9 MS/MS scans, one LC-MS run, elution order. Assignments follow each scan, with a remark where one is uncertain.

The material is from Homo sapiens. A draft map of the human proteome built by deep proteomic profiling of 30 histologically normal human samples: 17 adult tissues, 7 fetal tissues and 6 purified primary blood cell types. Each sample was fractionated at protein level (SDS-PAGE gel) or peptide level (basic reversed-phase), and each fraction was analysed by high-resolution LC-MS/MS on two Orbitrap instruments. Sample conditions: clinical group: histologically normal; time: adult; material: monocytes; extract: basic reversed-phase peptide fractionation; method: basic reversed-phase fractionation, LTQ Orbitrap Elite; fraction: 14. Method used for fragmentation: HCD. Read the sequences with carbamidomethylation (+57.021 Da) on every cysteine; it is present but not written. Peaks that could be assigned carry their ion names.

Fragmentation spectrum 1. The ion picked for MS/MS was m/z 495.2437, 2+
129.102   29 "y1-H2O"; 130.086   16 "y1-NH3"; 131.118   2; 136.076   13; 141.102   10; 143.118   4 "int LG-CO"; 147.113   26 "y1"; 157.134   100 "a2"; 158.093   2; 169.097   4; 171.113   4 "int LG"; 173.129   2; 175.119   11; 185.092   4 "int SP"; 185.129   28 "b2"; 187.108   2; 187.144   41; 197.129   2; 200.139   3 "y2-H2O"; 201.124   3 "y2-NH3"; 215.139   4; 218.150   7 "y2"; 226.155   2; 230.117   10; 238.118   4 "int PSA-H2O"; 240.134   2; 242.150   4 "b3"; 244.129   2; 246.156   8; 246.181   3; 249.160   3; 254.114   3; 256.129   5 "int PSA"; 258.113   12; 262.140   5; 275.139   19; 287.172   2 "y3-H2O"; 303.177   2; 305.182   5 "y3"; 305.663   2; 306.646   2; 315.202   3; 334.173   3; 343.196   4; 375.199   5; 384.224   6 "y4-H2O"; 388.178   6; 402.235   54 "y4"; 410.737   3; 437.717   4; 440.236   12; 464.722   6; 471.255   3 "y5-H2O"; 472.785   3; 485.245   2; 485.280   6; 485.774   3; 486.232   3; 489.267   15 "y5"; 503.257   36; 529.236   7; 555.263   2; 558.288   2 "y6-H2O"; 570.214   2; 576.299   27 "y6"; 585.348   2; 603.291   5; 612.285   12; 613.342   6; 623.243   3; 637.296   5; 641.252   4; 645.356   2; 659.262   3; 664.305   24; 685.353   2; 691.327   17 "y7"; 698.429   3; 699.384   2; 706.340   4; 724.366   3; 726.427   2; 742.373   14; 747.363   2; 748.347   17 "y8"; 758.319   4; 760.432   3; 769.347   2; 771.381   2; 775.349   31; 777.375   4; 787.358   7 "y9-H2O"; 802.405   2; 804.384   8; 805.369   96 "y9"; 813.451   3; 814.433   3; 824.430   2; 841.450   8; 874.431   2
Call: ALGGN(+0.98)SSPSAK (probable, 90%)
Mods: deamidation on N5
Explained intensity: 52%
Species: Homo sapiens

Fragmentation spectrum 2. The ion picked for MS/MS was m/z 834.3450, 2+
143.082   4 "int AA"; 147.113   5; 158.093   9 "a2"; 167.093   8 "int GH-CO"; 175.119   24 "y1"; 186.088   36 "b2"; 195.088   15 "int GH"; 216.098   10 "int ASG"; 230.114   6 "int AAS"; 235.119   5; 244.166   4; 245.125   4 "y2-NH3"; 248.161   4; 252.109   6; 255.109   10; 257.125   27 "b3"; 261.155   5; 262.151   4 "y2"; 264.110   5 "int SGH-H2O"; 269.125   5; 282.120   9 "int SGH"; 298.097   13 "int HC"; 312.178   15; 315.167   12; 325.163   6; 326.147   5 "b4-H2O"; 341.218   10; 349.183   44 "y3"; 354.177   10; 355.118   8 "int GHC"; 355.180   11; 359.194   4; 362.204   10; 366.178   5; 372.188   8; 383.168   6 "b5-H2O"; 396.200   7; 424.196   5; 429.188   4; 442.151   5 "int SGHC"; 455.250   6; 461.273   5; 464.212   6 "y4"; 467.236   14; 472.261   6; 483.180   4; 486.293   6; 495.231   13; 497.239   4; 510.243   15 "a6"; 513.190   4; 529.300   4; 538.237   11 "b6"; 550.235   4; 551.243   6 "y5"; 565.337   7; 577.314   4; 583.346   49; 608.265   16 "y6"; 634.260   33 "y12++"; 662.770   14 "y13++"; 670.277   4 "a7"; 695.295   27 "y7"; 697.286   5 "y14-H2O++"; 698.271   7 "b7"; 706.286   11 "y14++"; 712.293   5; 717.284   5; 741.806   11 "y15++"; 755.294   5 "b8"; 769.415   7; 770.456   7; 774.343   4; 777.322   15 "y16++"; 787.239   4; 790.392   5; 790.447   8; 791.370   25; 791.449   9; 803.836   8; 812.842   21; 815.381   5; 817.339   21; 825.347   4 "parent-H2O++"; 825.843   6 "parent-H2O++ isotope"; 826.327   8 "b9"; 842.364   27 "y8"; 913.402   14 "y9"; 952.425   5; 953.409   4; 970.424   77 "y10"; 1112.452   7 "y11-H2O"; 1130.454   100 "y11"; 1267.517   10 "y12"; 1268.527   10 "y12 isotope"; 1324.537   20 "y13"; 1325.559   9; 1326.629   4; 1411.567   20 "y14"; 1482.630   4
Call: (+43.01)-AAASGHCGAFSGSDSSR (secure, 99%)
Mods: carbamylation on the N-terminus
Explained intensity: 62%
Species: Homo sapiens

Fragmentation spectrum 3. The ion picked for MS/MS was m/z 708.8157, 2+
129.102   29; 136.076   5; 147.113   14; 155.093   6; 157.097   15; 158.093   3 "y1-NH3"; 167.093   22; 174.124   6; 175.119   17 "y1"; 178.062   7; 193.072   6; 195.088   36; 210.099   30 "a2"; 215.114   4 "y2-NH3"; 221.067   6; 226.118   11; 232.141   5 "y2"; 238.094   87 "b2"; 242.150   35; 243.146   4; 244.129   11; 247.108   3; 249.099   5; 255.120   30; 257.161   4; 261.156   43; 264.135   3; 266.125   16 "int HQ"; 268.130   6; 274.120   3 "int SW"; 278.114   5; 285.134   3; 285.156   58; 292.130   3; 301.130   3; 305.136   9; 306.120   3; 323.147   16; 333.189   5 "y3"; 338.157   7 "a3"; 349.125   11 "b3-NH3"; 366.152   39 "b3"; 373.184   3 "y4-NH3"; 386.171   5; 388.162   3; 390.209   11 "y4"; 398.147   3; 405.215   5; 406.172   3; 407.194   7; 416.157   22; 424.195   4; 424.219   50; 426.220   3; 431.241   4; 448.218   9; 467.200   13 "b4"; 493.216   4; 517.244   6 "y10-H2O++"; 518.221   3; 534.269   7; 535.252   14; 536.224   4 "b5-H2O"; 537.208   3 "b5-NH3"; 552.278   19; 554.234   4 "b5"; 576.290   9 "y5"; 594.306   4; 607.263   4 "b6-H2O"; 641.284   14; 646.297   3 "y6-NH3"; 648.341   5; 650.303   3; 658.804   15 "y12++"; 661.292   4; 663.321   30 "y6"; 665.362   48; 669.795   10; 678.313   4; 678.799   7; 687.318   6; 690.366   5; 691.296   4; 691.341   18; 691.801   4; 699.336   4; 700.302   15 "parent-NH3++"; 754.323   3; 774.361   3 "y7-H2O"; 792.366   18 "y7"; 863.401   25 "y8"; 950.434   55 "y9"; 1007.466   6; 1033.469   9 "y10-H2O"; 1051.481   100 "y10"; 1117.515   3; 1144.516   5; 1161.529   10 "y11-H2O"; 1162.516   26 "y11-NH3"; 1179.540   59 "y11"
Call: (+43.01)-GHQTSAESWGTGR (secure, 99%)
Mods: carbamylation on the N-terminus
Explained intensity: 47%
Species: Homo sapiens

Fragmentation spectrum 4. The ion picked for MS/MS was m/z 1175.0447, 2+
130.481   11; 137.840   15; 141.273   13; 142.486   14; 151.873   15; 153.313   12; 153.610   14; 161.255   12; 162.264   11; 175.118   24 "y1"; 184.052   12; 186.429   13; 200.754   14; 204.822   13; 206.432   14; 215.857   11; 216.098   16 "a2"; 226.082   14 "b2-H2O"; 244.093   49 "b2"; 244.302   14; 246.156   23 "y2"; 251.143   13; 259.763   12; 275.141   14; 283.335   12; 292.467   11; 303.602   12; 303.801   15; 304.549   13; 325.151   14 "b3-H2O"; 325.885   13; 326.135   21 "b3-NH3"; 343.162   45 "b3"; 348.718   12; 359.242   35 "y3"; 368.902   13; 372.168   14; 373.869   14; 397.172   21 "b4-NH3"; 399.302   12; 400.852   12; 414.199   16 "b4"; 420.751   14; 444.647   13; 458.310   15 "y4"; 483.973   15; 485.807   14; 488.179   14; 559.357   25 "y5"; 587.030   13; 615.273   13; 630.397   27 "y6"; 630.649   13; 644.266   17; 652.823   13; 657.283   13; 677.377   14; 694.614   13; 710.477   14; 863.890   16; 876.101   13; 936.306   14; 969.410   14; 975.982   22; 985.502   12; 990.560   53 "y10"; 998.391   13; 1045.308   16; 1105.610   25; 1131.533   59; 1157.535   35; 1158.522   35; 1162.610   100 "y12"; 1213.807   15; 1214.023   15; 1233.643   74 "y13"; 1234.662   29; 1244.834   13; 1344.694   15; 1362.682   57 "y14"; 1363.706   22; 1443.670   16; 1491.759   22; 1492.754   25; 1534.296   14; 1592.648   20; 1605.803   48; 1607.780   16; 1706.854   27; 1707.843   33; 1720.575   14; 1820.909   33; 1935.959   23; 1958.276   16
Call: QDVANN(+0.98)TNEEAGDGTTTATVLAR (uncertain, 55%) or QDVAN(+0.98)NTNEEAGDGTTTATVLAR (outside chance, 30%) or QDVANNTN(+0.98)EEAGDGTTTATVLAR (outside chance, 15%)
Species: Homo sapiens

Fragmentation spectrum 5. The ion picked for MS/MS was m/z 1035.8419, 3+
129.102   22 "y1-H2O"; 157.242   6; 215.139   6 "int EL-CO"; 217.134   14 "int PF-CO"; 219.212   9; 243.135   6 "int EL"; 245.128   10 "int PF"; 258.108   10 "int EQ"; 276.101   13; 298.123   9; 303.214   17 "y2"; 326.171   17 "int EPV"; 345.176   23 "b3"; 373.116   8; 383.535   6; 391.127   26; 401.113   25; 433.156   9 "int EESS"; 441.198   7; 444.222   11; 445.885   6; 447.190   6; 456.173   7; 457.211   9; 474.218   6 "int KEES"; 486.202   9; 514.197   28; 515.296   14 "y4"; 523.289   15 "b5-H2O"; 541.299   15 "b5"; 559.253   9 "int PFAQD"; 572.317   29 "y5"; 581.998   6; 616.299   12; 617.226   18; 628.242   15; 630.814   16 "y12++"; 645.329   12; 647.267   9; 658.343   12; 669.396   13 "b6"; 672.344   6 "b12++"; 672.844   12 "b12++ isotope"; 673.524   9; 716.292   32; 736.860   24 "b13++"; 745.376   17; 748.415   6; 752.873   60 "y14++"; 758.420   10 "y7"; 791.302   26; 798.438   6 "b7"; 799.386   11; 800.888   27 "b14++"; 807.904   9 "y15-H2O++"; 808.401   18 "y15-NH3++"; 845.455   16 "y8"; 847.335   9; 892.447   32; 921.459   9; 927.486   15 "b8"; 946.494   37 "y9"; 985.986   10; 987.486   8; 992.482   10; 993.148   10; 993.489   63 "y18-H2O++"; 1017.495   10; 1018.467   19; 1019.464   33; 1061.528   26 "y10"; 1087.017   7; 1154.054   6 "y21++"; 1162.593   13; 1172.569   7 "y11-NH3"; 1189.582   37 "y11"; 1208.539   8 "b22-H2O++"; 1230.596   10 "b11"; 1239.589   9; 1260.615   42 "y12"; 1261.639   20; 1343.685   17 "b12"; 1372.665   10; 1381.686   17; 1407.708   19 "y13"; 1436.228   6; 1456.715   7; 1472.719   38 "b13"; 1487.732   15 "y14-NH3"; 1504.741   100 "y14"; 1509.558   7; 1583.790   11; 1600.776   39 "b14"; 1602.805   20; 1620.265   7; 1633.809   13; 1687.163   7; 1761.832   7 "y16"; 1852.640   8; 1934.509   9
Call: KSEPVKEESSELEQPFAQDTSSVGPDRK at M+1 (probable, 90%)
Mods: none
Explained intensity: 57%

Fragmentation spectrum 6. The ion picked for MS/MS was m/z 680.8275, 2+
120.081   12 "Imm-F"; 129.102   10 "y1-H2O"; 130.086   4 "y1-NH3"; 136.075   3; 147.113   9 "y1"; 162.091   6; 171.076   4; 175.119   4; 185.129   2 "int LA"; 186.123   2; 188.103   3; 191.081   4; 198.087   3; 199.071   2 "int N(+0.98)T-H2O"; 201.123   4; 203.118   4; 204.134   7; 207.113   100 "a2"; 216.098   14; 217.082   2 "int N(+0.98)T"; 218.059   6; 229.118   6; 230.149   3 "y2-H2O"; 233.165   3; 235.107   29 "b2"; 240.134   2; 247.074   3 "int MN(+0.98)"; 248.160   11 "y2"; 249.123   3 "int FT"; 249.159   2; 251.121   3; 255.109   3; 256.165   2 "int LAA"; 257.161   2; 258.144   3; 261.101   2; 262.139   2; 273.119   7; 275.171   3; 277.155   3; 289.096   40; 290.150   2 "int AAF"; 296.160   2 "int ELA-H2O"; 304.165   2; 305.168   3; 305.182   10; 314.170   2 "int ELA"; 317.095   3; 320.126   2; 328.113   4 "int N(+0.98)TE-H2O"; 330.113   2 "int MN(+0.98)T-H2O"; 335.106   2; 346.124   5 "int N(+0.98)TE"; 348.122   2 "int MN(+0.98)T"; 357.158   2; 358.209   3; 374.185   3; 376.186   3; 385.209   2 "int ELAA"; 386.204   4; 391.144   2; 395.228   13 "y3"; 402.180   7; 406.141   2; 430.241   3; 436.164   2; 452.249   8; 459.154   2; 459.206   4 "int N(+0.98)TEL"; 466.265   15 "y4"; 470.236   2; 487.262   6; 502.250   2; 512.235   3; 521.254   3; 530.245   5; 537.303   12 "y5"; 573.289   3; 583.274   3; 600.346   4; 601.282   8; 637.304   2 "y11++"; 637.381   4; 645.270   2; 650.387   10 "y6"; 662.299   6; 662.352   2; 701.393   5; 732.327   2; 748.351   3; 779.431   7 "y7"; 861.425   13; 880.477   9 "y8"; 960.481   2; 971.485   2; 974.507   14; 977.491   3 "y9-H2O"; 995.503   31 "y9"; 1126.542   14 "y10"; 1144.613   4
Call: SFMN(+0.98)TELAAFTK (secure, 99%)
Mods: deamidation on N4
Explained intensity: 52%
Species: Homo sapiens

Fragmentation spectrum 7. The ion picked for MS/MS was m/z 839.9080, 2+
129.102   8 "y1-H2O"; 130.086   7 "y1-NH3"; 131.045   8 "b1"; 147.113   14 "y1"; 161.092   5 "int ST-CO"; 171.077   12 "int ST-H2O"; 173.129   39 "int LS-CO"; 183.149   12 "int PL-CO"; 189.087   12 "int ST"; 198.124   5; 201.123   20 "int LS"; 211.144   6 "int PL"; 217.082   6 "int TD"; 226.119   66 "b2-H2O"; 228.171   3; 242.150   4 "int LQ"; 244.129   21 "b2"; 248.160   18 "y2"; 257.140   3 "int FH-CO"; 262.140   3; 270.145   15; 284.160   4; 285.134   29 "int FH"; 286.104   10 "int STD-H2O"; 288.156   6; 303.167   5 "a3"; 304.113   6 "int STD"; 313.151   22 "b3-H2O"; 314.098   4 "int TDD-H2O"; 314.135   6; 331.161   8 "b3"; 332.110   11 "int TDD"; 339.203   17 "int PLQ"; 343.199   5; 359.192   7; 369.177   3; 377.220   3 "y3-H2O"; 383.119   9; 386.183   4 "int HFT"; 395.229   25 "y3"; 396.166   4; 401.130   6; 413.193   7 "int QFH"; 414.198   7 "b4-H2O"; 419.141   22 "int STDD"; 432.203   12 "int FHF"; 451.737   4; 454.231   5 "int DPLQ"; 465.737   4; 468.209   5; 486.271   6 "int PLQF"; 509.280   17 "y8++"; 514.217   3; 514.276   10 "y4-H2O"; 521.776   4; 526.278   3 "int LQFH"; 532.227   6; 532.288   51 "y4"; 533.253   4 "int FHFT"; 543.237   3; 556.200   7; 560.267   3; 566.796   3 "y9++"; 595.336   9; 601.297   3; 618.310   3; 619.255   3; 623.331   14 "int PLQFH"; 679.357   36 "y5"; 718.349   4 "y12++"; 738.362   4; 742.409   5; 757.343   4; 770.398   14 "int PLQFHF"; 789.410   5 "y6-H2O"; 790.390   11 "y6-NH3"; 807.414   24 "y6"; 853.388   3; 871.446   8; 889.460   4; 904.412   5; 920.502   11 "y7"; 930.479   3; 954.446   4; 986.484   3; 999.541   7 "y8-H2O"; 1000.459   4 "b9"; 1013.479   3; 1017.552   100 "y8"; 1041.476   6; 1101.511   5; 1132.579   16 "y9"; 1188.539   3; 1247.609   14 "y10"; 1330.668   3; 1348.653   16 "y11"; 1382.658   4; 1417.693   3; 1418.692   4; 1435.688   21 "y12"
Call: (+43.01)-SLSTDDPLQFHFTK (secure, 99%)
Mods: carbamylation on the N-terminus
Explained intensity: 80%
Species: Homo sapiens

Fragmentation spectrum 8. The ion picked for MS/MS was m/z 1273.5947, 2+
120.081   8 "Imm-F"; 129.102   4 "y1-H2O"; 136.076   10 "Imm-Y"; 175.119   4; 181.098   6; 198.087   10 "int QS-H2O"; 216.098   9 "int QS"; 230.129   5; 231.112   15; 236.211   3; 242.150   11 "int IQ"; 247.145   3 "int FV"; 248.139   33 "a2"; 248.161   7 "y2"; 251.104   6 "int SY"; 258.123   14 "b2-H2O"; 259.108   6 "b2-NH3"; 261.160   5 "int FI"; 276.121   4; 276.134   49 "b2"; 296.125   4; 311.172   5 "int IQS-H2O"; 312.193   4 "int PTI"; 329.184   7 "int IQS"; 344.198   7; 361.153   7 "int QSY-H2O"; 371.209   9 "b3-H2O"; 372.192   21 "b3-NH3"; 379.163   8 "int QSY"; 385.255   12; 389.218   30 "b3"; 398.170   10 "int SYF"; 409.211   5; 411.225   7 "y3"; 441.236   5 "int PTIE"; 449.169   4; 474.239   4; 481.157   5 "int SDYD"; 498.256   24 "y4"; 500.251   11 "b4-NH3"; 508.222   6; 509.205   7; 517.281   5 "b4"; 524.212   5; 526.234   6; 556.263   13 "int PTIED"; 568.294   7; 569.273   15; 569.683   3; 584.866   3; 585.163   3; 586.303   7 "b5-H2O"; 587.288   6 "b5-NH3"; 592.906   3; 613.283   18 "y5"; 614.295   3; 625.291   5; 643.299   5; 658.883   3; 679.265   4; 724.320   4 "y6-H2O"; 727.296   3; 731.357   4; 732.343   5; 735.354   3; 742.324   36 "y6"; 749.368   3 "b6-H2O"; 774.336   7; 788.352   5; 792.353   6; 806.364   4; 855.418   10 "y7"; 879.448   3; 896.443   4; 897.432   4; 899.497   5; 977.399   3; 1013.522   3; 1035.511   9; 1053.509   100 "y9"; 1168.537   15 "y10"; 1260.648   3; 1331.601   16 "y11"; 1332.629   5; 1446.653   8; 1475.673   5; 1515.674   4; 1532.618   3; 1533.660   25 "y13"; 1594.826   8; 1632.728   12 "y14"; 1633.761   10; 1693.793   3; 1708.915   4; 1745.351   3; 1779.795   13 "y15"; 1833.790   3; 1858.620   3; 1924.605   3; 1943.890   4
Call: QFIQSYFVSDYDPTIEDSYTK (probable, 90%)
Mods: none
Explained intensity: 68%
Species: Homo sapiens

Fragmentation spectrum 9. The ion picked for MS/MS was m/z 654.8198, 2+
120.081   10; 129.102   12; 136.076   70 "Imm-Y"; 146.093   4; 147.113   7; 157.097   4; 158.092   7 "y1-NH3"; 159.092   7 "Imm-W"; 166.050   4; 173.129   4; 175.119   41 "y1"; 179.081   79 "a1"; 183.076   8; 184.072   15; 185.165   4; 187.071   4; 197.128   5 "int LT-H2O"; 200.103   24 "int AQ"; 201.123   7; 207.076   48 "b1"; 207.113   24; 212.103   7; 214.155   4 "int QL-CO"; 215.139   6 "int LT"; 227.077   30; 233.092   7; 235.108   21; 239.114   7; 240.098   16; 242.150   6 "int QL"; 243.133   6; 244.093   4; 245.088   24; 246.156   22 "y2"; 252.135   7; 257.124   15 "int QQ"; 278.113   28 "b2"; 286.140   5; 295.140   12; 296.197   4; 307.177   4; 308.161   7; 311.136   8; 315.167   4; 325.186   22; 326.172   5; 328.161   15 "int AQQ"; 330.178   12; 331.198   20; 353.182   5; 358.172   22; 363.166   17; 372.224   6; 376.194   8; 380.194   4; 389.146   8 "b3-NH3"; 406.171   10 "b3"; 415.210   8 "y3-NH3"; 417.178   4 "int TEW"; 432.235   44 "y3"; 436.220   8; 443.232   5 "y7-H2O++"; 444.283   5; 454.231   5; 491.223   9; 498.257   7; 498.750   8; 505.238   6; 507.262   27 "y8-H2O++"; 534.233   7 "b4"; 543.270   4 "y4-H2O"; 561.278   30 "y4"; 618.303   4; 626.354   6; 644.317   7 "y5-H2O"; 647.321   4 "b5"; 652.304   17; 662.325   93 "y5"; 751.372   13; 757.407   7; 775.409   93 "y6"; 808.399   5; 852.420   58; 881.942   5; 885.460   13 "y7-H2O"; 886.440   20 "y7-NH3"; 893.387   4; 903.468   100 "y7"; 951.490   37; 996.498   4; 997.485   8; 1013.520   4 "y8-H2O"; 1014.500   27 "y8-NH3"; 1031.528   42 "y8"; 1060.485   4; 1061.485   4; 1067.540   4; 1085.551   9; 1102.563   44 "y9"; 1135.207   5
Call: (+43.01)-YAQQLTEWAR (secure, 99%)
Mods: carbamylation on the N-terminus
Explained intensity: 60%
Species: Homo sapiens